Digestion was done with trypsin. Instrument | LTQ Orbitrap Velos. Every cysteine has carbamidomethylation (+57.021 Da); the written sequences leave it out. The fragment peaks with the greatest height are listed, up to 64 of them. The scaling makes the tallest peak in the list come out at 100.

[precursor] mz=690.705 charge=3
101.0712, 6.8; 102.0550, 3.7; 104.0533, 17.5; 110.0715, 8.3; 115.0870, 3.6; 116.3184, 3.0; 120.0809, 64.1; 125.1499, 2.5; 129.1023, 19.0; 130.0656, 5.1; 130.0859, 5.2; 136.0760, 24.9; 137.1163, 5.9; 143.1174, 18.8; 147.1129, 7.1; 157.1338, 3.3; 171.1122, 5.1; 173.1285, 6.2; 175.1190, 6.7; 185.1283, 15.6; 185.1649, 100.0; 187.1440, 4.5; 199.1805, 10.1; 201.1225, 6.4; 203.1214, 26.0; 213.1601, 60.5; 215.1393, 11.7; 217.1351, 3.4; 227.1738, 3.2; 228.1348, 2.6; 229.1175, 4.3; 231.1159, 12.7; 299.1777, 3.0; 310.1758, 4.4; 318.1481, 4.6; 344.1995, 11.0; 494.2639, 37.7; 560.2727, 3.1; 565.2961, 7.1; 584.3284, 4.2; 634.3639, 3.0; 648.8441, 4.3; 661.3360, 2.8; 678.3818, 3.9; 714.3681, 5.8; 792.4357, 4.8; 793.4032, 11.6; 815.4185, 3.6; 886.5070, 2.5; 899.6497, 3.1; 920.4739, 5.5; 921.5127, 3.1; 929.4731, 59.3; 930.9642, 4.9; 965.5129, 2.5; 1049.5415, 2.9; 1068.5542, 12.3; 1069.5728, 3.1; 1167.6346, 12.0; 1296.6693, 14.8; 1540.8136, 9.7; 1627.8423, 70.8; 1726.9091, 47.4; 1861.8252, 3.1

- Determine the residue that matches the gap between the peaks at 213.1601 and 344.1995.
  A gap of 131.0394 fits methionine (M), residue mass 131.0405.

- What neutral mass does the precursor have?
  (m/z − 1.00728) × 3 = 2069.093 Da.

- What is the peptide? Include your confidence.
  LVMVSLMEVFKDIAPSYK
Estimated probability: 99%
Other possibilities: none

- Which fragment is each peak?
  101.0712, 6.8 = unassigned; 102.0550, 3.7 = E immonium; 104.0533, 17.5 = M immonium; 110.0715, 8.3 = unassigned; 115.0870, 3.6 = unassigned; 116.3184, 3.0 = unassigned; 120.0809, 64.1 = F immonium; 125.1499, 2.5 = unassigned; 129.1023, 19.0 = y1-H2O; 130.0656, 5.1 = unassigned; 130.0859, 5.2 = y1-NH3; 136.0760, 24.9 = Y immonium; 137.1163, 5.9 = unassigned; 143.1174, 18.8 = unassigned; 147.1129, 7.1 = y1; 157.1338, 3.3 = int(IA-CO); 171.1122, 5.1 = unassigned; 173.1285, 6.2 = int(SL-CO); 175.1190, 6.7 = unassigned; 185.1283, 15.6 = int(IA); 185.1649, 100.0 = a2; 187.1440, 4.5 = unassigned; 199.1805, 10.1 = unassigned; 201.1225, 6.4 = int(SL); 203.1214, 26.0 = int(VM-CO); 213.1601, 60.5 = b2; 215.1393, 11.7 = unassigned; 217.1351, 3.4 = unassigned; 227.1738, 3.2 = unassigned; 228.1348, 2.6 = unassigned; 229.1175, 4.3 = int(EV); 231.1159, 12.7 = int(VM); 299.1777, 3.0 = unassigned; 310.1758, 4.4 = y2; 318.1481, 4.6 = int(MVS); 344.1995, 11.0 = b3; 494.2639, 37.7 = y4; 560.2727, 3.1 = unassigned; 565.2961, 7.1 = y5; 584.3284, 4.2 = y10²⁺; 634.3639, 3.0 = unassigned; 648.8441, 4.3 = y11²⁺; 661.3360, 2.8 = unassigned; 678.3818, 3.9 = y6; 714.3681, 5.8 = y12²⁺; 792.4357, 4.8 = unassigned; 793.4032, 11.6 = y7; 815.4185, 3.6 = unassigned; 886.5070, 2.5 = unassigned; 899.6497, 3.1 = unassigned; 920.4739, 5.5 = y16-H2O²⁺; 921.5127, 3.1 = y8; 929.4731, 59.3 = y16²⁺; 930.9642, 4.9 = unassigned; 965.5129, 2.5 = unassigned; 1049.5415, 2.9 = unassigned; 1068.5542, 12.3 = y9; 1069.5728, 3.1 = unassigned; 1167.6346, 12.0 = y10; 1296.6693, 14.8 = y11; 1540.8136, 9.7 = y13; 1627.8423, 70.8 = y14; 1726.9091, 47.4 = y15; 1861.8252, 3.1 = unassigned